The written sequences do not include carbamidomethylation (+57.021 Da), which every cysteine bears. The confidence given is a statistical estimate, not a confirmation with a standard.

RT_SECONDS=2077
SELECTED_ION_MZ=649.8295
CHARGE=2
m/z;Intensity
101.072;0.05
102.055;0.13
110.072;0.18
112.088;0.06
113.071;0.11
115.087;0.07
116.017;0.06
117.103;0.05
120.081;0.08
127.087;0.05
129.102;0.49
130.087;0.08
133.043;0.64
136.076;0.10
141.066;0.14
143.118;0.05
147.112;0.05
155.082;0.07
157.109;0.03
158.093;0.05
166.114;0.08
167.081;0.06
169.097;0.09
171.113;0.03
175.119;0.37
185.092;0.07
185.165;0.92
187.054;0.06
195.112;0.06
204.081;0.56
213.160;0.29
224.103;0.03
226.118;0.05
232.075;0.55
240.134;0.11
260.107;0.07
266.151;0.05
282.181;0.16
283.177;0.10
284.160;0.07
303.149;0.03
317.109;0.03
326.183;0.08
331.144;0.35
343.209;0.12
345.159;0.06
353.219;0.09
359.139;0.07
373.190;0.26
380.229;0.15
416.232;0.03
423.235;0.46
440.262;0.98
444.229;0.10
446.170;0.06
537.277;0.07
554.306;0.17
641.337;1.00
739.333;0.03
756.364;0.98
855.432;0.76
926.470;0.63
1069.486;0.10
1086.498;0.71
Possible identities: {"LVCAVDSNPPAR": "moderate", "LVCAVN[Deamidated]SNPPAR": "very weak"}
Precursor neutral mass: 1297.644 Da
Identified fragments, assuming the first: 112.088 (Imm-R-NH3); 133.043 (Imm-C(cam)); 143.118 (int(AV-CO)); 157.109 (y1-H2O); 158.093 (y1-NH3); 169.097 (int(PA)); 171.113 (int(AV)); 175.119 (y1); 185.165 (a2); 195.112 (int(PP)); 204.081 (int(CA-CO)); 213.160 (b2); 232.075 (int(CA)); 260.107 (int(VC)); 266.151 (int(PPA)); 317.109 (int(DSN)); 326.183 (y3-NH3); 331.144 (int(VCA)); 343.209 (y3); 373.190 (b3); 416.232 (a4); 423.235 (y4-NH3); 440.262 (y4); 444.229 (b4); 446.170 (int(CAVD)); 537.277 (y5-NH3); 554.306 (y5); 641.337 (y6); 739.333 (y7-NH3); 756.364 (y7); 855.432 (y8); 926.470 (y9); 1086.498 (y10)

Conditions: Origin (species): Homo sapiens. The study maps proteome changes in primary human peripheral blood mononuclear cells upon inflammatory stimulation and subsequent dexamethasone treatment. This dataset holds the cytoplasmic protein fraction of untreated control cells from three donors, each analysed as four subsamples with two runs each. The proteins were cleaved with trypsin. Acquired with HCD fragmentation.